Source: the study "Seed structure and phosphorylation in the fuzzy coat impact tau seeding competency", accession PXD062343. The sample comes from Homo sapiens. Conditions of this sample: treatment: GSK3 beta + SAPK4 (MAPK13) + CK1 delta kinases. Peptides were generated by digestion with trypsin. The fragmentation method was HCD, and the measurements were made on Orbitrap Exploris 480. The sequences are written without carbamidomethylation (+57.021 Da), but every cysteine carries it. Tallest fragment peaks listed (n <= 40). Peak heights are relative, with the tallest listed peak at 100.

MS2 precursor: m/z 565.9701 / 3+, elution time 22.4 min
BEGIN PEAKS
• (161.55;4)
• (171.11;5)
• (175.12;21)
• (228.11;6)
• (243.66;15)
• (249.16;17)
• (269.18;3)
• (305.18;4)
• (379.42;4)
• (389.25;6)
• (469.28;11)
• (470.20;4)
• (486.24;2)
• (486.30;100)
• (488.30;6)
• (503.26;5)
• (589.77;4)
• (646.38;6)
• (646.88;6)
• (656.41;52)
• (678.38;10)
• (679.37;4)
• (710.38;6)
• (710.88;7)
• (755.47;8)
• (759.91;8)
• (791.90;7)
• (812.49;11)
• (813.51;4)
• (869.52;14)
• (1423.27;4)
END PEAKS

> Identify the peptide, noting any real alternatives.
IYKM[Oxidation]M[Oxidation]QGGVGIPTIR (0.99)

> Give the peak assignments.
y1 +R = 175.12, y3 +TI = 389.25, y4 +P = 486.30, y4(2+) = 243.66, y6 +GI = 656.41, y7 +V = 755.47, y8 +G = 812.49, y9 +G = 869.52, y13(2+) = 710.38, y14(2+) +Y = 791.90, y4-NH3 = 469.28, y13-CH4SO(2+) = 678.38, y14-CH4SO(2+) = 759.91, a2 = 249.16, int(GI) = 171.11, y13(2+)+i = 710.88